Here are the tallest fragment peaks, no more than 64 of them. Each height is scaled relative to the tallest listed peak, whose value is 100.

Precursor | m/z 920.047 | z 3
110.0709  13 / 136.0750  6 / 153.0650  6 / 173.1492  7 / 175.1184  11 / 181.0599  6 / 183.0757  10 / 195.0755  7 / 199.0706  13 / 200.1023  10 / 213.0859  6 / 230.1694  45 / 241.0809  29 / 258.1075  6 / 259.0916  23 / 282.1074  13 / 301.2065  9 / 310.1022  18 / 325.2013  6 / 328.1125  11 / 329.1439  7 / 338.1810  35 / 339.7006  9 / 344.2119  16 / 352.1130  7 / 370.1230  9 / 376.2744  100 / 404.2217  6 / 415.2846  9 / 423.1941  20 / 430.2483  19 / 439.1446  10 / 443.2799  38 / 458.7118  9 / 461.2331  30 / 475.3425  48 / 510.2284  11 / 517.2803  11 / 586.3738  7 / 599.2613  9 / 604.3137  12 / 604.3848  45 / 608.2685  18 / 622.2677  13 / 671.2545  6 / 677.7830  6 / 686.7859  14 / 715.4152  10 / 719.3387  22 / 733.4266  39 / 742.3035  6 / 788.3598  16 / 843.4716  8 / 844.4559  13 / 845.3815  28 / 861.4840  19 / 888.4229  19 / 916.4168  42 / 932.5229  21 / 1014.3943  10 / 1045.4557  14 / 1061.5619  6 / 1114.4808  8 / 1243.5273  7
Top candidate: [TMT6plex]-AESSDS[Phospho]GAES[Phospho]EEEEAQEEVK[TMT6plex]
Certainty: near certain, 99%
Elemental formula: C99[13C]8H172N24[15N]2O54P2; Bond coverage: 13 of 19; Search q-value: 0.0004; Source protein: Acyl-CoA-binding domain-containing protein 5 (ACBD5, Q5T8D3); Residues: 191-210; Taxon: Homo sapiens
Peak annotations: internal AQ = 200.10; cleaved tag = 230.17; internal EE-H2O = 241.08; internal QE = 258.11; internal EE = 259.09; b1+ = 301.21; internal EAQ = 329.14; y1+ = 376.27; b2+ = 430.25; y2+ = 475.34; b3+ = 517.28; y3-H2O+ = 586.37; b4+ = 604.31; y3+ = 604.38; y4-H2O+ = 715.42; b5+ = 719.34; y4+ = 733.43; b6-H3PO4+ = 788.36; y5-H2O+ = 843.47; y5-NH3+ = 844.46; b7-H3PO4+ = 845.38; y5+ = 861.48; b8-H3PO4+ = 916.42; y6+ = 932.52; b8+ = 1014.39; b9-H3PO4+ = 1045.46; y7+ = 1061.56

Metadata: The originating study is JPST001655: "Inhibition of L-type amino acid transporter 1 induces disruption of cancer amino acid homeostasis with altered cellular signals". The origin of the sample is Homo sapiens. Recorded for this sample: material: biliary tract cancer cells; strain: KKU-100; time: 15 min; extract: Fe(III)-IMAC phosphopeptide enrichment. enzyme=trypsin. Acquisition was done on Q Exactive.